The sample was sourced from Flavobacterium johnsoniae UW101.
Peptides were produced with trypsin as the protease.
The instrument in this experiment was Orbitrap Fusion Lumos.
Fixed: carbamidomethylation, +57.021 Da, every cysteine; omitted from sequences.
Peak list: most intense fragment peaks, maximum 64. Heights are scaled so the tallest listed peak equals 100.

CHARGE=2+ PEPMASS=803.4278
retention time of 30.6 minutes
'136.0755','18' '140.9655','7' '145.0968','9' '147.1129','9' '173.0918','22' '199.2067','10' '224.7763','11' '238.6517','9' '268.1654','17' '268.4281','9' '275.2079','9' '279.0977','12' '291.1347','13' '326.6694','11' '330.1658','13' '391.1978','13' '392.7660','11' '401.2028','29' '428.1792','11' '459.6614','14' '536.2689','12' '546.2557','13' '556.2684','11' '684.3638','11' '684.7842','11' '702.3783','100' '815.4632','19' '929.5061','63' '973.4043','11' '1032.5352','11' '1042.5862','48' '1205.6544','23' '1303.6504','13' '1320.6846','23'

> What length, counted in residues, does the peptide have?
Residue count: 14.

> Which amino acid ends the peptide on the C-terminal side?
Lysine, i.e. K.

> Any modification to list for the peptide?
No modification to report.

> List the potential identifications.
* ATLDYLNLPSNEKK [very high]

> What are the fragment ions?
{"immonium Y": 136.0755, "a2": 145.0968, "y1": 147.1129, "b2": 173.0918, "b3-H2O": 268.1654, "y2": 275.2079, "int. DY": 279.0977, "int. TLD": 330.1658, "int. YLN": 391.1978, "b4": 401.2028, "int. PSNE": 428.1792, "b5-H2O": 546.2557, "y6-H2O": 684.3638, "y6": 702.3783, "y7": 815.4632, "y8": 929.5061, "y9": 1042.5862, "y10": 1205.6544, "y11-NH3": 1303.6504, "y11": 1320.6846}

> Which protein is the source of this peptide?
YD repeat-containing protein (Fjoh_3729, A5FDH8), residues 1587 to 1600.

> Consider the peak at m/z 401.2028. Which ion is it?
m/z 401.2028, ion b4, the first 4 residues (ATLD), charge 1+.